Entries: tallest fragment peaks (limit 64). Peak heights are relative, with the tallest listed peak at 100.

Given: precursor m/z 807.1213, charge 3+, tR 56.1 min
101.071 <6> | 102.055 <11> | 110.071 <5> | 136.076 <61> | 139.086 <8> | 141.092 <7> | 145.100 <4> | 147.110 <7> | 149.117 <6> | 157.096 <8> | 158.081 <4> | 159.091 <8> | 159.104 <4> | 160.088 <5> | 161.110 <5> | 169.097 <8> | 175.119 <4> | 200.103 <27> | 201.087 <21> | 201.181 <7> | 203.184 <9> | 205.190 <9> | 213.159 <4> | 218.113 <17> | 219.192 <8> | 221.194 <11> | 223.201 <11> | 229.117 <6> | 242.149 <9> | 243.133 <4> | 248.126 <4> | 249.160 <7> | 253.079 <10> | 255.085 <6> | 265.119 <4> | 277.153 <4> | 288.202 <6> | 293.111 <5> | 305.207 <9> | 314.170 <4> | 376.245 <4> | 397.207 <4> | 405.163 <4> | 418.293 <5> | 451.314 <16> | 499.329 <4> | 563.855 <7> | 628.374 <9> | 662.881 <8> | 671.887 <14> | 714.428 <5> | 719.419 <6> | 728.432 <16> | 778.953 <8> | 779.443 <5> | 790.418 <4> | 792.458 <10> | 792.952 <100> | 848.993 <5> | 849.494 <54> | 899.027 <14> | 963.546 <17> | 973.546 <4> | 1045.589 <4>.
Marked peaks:
mz,ion
218.113,y2
499.329,b3++
563.855,b4++
628.374,b5++
671.887,b6++
728.432,b7++
792.952,b8++
849.494,b9++
899.027,b10++
963.546,b11++
200.103,y2-H2O
201.087,y2-NH3
314.170,y3-NH3
662.881,b6-H2O++
719.419,b7-H2O++
213.159,internal LV
229.117,internal VE
242.149,internal LQ
243.133,internal LE
249.160,internal YL-CO
277.153,internal YL
293.111,internal EY
101.071,imm(Q)
102.055,imm(E)
136.076,imm(Y)
Interpretation: (itraq8)-FK(itraq8)LEESLELVEYLQA
Match confidence: confident
Modifications: an iTRAQ 8-plex tag on the N-terminus and an iTRAQ 8-plex tag on K2 | Precursor error: -3.6 ppm | Matched intensity: 63% | Cleavages seen: 10 of 14 | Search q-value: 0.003 | Measured neutral mass: 2418.342 Da | Peptide ends: one end was not made by the enzyme | Residues whose order the peaks leave open: F1-L3, Y12-L13, Q14-A15

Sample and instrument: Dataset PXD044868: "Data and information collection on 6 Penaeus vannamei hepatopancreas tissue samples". The sample is from Penaeus vannamei. The sample: material: hepatopancreas; treatment: white spot syndrome virus infection; time: 12 h post infection. The digest was prepared with trypsin. Instrument | Q Exactive HF.